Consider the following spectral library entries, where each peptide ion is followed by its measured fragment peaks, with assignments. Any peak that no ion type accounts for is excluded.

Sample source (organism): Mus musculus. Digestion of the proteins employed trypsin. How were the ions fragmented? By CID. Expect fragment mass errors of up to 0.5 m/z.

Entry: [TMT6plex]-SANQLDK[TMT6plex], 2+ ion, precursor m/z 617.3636
317.3	7	b1
359.2	2	y1-NH3
360.2	3	a2
376.1	92	y1
377.1	6	y1 M+1
388.2	7	b2
491.1	12	y2
502.2	6	b3
503.2	1	b3 M+1
602.1	5	a4
604.3	11	y3
608.6	75	prec-H2O++
630.2	11	b4
732.2	6	y4
733.1	1	y4 M+1
743.3	11	b5
744.3	2	b5 M+1
829.4	2	y5-NH3
841.5	3	b6-NH3
846.2	12	y5
847.2	1	y5 M+1
858.2	100	b6
859.3	14	b6 M+1
917.3	10	y6
918.1	2	y6 M+1
How sure: confident, 99%

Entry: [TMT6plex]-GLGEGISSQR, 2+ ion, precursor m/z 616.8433
286.1	4	y2-NH3
303.1	5	y2
372.2	12	a2
400.2	21	b2
457.1	10	b3
460.2	7	y4-NH3
477.3	10	y4
558.1	7	a4
586.1	66	b4
587.1	5	b4 M+1
590.2	10	y5
607.9	100	prec-H2O++
643.1	25	b5
647.1	58	y6
648.0	7	y6 M+1
756.3	65	b6
825.2	4	b7-H2O
833.2	31	y8
834.2	4	y8 M+1
843.1	36	b7
844.2	4	b7 M+1
930.2	15	b8
946.3	12	y9
947.3	3	y9 M+1
1058.2	22	b9
1059.1	7	b9 M+1
How sure: confident, 99%

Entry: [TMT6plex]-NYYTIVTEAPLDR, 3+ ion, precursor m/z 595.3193
401.3	10	y7++
450.9	9	y8++
492.4	53	b6++
500.2	48	y4
501.1	15	y4 M+1
533.6	18	b7-H2O++
542.7	53	b7++
571.2	34	y5
572.3	17	y5 M+1
589.4	54	prec-H2O+++
607.3	13	b8++
643.0	100	b9++
700.1	12	y6
701.2	5	y6 M+1
801.2	20	y7
802.2	8	y7 M+1
884.2	10	b5
885.3	5	b5 M+1
900.3	5	y8
983.2	5	b6
984.2	3	b6 M+1
How sure: confident, 99%

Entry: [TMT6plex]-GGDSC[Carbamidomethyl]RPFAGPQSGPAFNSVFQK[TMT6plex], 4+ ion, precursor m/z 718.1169
326.3	20	y3++ or b2-H2O
376.2	48	y1
377.2	7	y1 M+1
431.7	8	b6++
504.2	42	y2
505.2	7	y2 M+1
553.8	12	b8++
589.3	19	b9++
633.3	7	y3-H2O
634.2	16	y3-NH3 or y9++
651.2	100	y3
652.2	27	y3 M+1
730.6	32	b12++
773.8	12	b13++
802.3	41	b14++
886.4	32	b16++
960.1	22	b17++
1017.2	22	b18++
1051.6	17	b19-H2O++
1110.3	64	b20++
How sure: confident, 99%

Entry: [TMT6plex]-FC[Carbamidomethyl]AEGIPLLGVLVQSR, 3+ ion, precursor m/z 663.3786
390.1	21	y3
489.2	100	y4
490.2	20	y4 M+1
541.4	65	y10++
559.3	19	b8++
602.1	32	y5
616.0	98	b9++
644.4	54	b10++
693.9	54	b11++
701.3	13	y6
750.3	79	b12++
758.1	48	y7
759.3	24	y7 M+1
799.9	80	b13++
806.6	52	y15++
907.2	55	b6 or b15++
How sure: confident, 99%